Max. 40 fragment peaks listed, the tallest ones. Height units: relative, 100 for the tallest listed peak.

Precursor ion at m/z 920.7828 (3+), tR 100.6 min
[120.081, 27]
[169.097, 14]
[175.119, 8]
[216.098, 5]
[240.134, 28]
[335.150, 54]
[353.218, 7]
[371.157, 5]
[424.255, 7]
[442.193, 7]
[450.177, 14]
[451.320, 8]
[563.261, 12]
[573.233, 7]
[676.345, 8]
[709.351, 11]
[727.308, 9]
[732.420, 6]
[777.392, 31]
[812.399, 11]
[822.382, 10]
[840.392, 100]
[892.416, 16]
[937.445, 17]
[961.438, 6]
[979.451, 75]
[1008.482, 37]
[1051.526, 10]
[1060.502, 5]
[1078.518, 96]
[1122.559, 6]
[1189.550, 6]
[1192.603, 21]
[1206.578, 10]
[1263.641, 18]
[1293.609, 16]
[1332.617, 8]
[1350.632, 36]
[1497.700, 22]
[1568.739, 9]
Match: MPGTDAPGIPAALAFGSQVSDTLLDC[Carbamidomethyl]R
Certainty: 99%
Modifications: carbamidomethylation on C26
Elemental formula: C118H190N32O40S2
Precursor error: +0.3 ppm
Explained intensity: 95%
Fragment annotation: Imm-F (120.081), int AP (169.097), y1 (175.119), int SQ (216.098), int PAA (240.134), y2 (335.150), int IPAA (353.218), int PGTD (371.157), int PAALA (424.255), int PGTDA (442.193), y3 (450.177), y4 (563.261), b6 (573.233), y5 (676.345), b8 (727.308), y6 (777.392), a9 (812.399), b9-H2O (822.382), b9 (840.392), y7 (892.416), b10 (937.445), y8-H2O (961.438), y8 (979.451), b11 (1008.482), y9-H2O (1060.502), y9 (1078.518), y10-NH3 (1189.550), b13 (1192.603), y10 (1206.578), b14 (1263.641), y11 (1293.609), y12-H2O (1332.617), y12 (1350.632), y13 (1497.700), y14 (1568.739)

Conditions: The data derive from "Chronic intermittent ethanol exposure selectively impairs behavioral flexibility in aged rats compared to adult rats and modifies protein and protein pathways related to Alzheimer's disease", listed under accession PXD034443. The biological source of the sample is Rattus norvegicus. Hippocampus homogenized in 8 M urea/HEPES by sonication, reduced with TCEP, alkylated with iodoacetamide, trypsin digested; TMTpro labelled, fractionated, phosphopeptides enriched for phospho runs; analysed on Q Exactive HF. Sample details: material: hippocampus; time: young adult (8 weeks old at start); tmt mix: ethanol gavage and water gavage rats; fraction: 23. Enzyme: trypsin. Instrument = Q Exactive HF.